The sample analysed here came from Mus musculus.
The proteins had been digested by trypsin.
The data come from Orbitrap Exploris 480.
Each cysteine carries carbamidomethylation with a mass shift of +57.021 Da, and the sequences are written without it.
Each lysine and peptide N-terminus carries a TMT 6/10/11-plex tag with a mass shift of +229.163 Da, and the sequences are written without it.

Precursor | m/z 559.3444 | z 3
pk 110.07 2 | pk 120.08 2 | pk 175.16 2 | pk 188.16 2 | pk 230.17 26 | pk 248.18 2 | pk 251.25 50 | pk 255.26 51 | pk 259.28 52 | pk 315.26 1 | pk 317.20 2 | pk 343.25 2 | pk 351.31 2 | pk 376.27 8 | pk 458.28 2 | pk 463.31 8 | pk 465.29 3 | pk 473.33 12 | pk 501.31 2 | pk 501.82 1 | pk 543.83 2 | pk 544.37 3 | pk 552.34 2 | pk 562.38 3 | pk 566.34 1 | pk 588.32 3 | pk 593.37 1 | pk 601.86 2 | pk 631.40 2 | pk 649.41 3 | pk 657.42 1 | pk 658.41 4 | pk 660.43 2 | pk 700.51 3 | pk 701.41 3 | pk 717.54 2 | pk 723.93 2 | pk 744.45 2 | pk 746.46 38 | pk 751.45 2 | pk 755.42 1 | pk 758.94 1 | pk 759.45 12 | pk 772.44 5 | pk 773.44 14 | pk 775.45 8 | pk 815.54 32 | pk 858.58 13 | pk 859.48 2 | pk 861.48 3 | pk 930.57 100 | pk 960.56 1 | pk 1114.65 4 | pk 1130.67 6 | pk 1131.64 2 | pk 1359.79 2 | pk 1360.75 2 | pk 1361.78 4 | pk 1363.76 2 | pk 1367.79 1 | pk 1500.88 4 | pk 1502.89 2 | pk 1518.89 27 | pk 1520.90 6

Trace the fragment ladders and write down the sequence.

Precursor m/z = 559.3444, charge = 3+, neutral mass = 1675.011 Da.

y ions: C-terminus first, starting mass water plus a proton (19.018):
y1 376.27: +357.25 = K(+229.16)
y2 463.31: +87.04 = S
y3 562.38: +99.07 = V
y4 649.41: +87.03 = S
y5 746.46: +97.05 = P
y6 861.48: +115.02 = D
Remaining mass between the last y ion and MH+: 814.54 = a stretch that the mass alone does not identify

b ladder from the N-terminus, baseline proton = 1.007:
b1 343.25: +342.24 = L/I with the terminal +229.16
b2 700.51: +357.26 = K(+229.16)
b3 815.54: +115.03 = D
b4 930.57: +115.03 = D
b6 1114.65: +184.08 = maybe P + S; order not shown
Taking water and the last b ion from MH+ leaves 543.36 = a stretch that the mass alone does not identify

The peptide matched here is LKDDPSVSK; its mass is calculated as 1675.012 Da. The masses do not tell L from I, so that choice is not read from the ladders.

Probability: 99%
Peak labels: 376.27: y1 | 463.31: y2 | 562.38: y3 | 649.41: y4 | 746.46: y5 | 861.48: y6 | 343.25: b1 | 700.51: b2 | 815.54: b3 | 930.57: b4 | 1114.65: b6 | 544.37: y3-H2O | 631.40: y4-H2O | 315.26: a1 | 230.17: intact tag